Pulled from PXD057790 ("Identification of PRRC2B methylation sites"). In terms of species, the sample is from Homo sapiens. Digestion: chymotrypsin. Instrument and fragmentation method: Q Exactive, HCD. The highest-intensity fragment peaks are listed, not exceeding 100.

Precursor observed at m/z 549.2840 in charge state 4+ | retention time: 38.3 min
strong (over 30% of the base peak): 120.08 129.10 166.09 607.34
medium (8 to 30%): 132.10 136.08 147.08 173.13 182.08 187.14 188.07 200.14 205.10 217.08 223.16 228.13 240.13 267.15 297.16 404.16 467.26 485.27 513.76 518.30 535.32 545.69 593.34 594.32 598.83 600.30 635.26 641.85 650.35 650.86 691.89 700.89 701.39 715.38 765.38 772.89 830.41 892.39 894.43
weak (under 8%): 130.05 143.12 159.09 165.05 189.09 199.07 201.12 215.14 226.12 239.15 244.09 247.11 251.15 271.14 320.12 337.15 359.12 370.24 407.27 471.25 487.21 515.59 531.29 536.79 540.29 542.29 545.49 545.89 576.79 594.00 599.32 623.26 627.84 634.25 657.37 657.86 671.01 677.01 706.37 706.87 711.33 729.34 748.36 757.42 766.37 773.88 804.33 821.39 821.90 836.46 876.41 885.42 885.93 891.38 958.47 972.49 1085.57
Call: KC[Carbamidomethyl]DVKRIAELSEDDQKIF
Conf.: very high, 99%
Chemical formula: C94H156N26O32S
Calculated mass: 2193.1100 Da
Precursor error: -1.4 ppm
Backbone bonds with an ion: 9 of 17
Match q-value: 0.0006
Protein: GTP-binding protein 4 (GTPBP4, Q9BZE4)
Protein positions: 290-307
Annotation: y1 = 166.09; y3 = 407.27; y4 = 535.32; y5 = 650.35; y6 = 765.38; y7 = 894.43; b3 = 404.16; b10++ = 607.34; b11++ = 650.86; b12++ = 715.38; b13++ = 772.89; b13+++ = 515.59; b14++ = 830.41; b16++ = 958.47; b17+++ = 677.01; y4-NH3 = 518.30; y6-NH3 = 748.36; y7-H2O = 876.41; y13-NH3++ = 773.88; b9-NH3++ = 542.29; b10-NH3++ = 598.83; b11-H2O++ = 641.85; b12-H2O++ = 706.37; b12-NH3++ = 706.87; b14-H2O++ = 821.39; b14-NH3++ = 821.90; b15-H2O++ = 885.42; b15-NH3++ = 885.93; internal DDQ = 359.12; internal QKI = 370.24; internal DQKI = 485.27; internal DDQK = 487.21; immonium F = 120.08